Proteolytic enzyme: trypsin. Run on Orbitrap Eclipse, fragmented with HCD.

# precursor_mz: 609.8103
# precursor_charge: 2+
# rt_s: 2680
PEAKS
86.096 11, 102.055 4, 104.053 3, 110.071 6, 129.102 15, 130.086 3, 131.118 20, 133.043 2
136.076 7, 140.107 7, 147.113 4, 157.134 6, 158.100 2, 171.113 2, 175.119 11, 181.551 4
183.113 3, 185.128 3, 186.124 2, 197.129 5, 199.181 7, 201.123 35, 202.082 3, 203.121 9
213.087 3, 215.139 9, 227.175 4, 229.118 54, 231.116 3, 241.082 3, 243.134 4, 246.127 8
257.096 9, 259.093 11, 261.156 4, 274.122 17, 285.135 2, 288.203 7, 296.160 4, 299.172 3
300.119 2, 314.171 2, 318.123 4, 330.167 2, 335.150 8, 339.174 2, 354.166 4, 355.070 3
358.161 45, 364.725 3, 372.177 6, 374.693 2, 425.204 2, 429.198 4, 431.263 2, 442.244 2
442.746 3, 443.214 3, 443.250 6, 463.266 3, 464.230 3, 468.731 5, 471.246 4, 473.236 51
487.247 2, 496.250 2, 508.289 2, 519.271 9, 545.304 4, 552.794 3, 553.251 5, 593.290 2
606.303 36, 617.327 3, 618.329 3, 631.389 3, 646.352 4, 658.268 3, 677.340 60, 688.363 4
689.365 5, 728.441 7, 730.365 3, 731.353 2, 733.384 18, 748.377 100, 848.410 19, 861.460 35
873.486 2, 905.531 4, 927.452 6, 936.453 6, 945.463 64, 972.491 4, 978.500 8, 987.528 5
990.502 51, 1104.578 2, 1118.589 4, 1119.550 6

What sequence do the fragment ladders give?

The uncharged mass of the precursor at m/z 609.8103 (2+) is 1217.606 Da.

y series (read from the C-terminus; start 19.018, water plus a proton):
y1 175.119: +156.101 = R
y2 335.150: +160.031 = C(+57.02)
y? 519.271: +184.121 = a mass that would fit A + L/I
y? 606.303: +87.032 = S
y? 677.340: +71.037 = A
y? 748.377: +71.037 = A
y? 861.460: +113.083 = L/I
y? 990.502: +129.042 = E
y? 1119.550: +129.048 = E
The gap from the last y ion to the whole peptide (MH+) is 99.06, which corresponds to V

b series | from N-terminus | start H+ (1.007):
b2 229.118: +228.111 = a mass that would fit D + L/I, or E + V, or M + P
b3 358.161: +129.043 = E
b4 471.246: +113.085 = L/I

So far the sequence reads VEELAAS(184.121 Da)C[Carbamidomethyl]R, with masses in place of the unread parts. I and L are not distinguished.

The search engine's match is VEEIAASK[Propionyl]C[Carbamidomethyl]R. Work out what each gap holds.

Gap 184.121 -> K[Propionyl] (184.121)
Its calculated mass is 1217.607 Da, and the precursor gives 1217.606.

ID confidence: 0.90
Fragment ions: 86.10: imm L/I, 102.06: imm E, 133.04: imm C(cam), 157.13: int. IA-28, 175.12: y1, 185.13: int. IA, 201.12: a2, 215.14: int. EI-28, 229.12: b2, 241.08: int. EE-18, 243.13: int. EI, 259.09: int. EE, 296.16: int. EIA-18, 314.17: int. EIA, 318.12: y2-17, 330.17: a3, 335.15: y2, 339.17: y5(2+), 354.17: int. EEI-18, 358.16: b3, 372.18: int. EEI, 374.69: y6(2+), 443.21: int. EEIA, 443.25: a4, 471.25: b4, 487.25: y8-17(2+), 519.27: y3, 606.30: y4, 677.34: y5, 730.37: y6-18, 731.35: y6-17, 748.38: y6, 861.46: y7, 972.49: y8-18, 990.50: y8, 1119.55: y9